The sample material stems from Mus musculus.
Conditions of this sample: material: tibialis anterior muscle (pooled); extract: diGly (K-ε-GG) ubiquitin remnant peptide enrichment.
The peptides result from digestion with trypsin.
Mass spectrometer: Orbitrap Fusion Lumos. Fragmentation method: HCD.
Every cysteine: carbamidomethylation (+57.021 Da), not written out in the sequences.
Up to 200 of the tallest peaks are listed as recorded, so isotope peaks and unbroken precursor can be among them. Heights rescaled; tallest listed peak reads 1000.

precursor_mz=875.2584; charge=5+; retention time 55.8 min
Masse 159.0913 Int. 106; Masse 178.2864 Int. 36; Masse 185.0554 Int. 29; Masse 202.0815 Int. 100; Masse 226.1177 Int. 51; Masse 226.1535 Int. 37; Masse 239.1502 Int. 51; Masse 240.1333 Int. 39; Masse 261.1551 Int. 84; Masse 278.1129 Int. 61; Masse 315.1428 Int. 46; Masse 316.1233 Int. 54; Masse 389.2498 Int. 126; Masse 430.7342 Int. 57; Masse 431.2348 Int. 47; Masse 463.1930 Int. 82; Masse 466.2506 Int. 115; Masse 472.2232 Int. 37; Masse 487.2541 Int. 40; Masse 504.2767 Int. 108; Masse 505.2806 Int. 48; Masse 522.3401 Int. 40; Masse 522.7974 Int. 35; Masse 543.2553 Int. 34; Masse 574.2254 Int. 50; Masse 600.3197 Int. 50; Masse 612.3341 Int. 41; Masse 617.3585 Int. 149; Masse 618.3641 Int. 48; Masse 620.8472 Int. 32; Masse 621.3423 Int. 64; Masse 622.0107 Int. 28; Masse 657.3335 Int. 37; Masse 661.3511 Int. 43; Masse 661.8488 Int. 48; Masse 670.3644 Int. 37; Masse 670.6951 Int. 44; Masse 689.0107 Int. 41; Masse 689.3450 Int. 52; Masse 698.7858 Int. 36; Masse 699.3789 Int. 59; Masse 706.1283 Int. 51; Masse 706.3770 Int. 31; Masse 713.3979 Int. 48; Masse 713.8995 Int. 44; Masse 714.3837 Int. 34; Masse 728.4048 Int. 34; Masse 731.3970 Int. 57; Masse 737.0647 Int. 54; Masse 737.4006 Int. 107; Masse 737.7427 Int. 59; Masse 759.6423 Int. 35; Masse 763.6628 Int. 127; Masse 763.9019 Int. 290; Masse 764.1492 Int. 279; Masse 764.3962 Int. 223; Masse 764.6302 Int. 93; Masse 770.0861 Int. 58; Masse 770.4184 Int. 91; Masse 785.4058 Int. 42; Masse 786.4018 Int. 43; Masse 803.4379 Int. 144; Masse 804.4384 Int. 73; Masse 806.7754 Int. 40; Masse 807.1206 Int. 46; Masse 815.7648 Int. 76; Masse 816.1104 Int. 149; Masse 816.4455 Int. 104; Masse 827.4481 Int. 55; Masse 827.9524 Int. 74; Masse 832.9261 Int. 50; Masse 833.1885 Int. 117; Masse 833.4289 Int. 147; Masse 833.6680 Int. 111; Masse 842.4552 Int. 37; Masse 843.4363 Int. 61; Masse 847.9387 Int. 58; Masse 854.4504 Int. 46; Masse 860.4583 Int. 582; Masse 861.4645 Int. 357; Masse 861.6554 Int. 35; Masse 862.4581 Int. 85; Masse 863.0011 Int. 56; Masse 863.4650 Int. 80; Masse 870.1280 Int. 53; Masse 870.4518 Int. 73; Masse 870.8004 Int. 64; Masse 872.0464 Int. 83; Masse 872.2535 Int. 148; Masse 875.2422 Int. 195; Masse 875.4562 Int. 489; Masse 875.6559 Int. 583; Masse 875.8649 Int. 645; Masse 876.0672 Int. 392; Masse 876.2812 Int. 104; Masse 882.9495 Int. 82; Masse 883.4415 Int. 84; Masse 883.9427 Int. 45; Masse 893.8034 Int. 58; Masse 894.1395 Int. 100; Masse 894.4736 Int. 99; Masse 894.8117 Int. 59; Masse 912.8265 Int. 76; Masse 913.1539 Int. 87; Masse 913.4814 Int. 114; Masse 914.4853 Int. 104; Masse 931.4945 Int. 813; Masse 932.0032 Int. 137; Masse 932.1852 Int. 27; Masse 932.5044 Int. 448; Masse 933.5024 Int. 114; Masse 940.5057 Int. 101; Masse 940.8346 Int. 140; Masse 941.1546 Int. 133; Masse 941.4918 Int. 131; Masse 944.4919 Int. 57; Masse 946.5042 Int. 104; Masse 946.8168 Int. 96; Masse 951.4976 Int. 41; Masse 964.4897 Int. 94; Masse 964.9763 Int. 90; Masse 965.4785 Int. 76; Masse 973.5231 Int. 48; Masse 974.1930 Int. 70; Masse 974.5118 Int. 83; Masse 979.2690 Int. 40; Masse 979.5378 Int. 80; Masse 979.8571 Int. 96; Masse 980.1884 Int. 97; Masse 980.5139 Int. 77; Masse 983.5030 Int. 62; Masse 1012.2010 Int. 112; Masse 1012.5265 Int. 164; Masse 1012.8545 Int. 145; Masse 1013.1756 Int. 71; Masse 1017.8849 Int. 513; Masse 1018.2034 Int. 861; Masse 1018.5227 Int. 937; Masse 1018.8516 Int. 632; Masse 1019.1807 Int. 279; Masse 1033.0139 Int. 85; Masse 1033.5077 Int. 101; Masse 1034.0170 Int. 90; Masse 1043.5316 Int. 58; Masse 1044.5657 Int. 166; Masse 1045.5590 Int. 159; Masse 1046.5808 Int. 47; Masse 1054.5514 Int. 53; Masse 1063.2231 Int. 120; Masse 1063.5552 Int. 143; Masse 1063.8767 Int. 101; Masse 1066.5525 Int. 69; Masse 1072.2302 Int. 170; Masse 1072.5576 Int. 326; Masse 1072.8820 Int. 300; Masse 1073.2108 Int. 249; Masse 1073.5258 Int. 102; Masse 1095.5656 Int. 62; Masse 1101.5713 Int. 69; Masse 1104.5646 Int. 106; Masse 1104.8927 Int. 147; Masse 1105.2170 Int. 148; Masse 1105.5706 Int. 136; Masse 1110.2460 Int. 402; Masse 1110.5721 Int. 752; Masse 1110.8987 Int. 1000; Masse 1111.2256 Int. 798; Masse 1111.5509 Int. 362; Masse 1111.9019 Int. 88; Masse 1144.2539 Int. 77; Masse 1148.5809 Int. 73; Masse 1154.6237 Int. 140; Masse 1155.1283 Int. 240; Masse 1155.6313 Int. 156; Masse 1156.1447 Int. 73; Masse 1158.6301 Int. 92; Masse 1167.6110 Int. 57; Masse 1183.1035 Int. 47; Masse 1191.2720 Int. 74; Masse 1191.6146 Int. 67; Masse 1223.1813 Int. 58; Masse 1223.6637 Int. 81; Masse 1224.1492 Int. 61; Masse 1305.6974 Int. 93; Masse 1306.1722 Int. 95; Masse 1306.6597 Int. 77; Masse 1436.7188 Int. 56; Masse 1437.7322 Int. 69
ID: SNNFQKPKPAKGKVEAHFSLVHYAGTVDYNIAGWLDKNK (confidence 99%)
Mods: none | Chemical formula: C200H303N55O56 | Precursor mass error: +0.1 ppm | Share of listed intensity explained: 46% | Backbone bonds with an ion: 28 of 38 | Observed mass: 4371.256 Da | Residues whose order the peaks leave open: S1-N2, Q5-K8, P9-K11, G12-K13, V14-E15, A16-H17, N38-K39
Marked peaks:
261.16	y2
389.25	y3
504.28	y4
617.36	y5
803.44	y6
860.46	y7
430.73	y7++
931.49	y8
466.25	y8++
1044.57	y9
522.80	y9++
1158.63	y10
661.35	y11++
1436.72	y12
882.95	y16++
964.49	y17++
1033.01	y18++
689.01	y18+++
202.08	b2
316.12	b3
463.19	b4
944.49	b8
620.85	b11++
713.40	b13++
827.45	b15++
621.34	b17+++
670.36	b18+++
699.38	b19+++
737.06	b20+++
1154.62	b21++
770.09	b21+++
1223.18	b22++
815.76	b22+++
870.13	b23+++
893.80	b24+++
912.83	b25+++
946.50	b26+++
979.54	b27+++
1017.88	b28+++
1072.23	b29+++
1110.25	b30+++
487.25	y4-NH3
786.40	y6-NH3
842.46	y7-H2O
843.44	y7-NH3
1073.53	y19-H2O++
185.06	b2-NH3
574.23	b5-NH3
1095.57	b10-NH3
1223.66	b11-NH3
612.33	b11-NH3++
854.45	b16-NH3++
226.15	internal-KP
278.11	internal-YN
315.14	internal-AGW
522.34	internal-PKPAK
159.09	W immonium
431.23	y7++ iso1
505.28	y4 iso1
618.36	y5 iso1
661.85	y11++ iso1
670.70	b18+++ iso1
689.35	y18+++ iso1
713.90	b13++ iso1
737.40	b20+++ iso1
770.42	b21+++ iso1
804.44	y6 iso1
827.95	b15++ iso1
861.46	y7 iso1
894.14	b24+++ iso1
894.47	b24+++ iso2
894.81	b24+++ iso3
913.15	b25+++ iso1
913.48	b25+++ iso2
932.50	y8 iso1
933.50	y8 iso2
1033.51	y18++ iso1
1034.02	y18++ iso2
1072.56	b29+++ iso1
1110.57	b30+++ iso1
1110.90	b30+++ iso2
1111.23	b30+++ iso3
1155.13	b21++ iso1
1155.63	b21++ iso2
1437.73	y12 iso1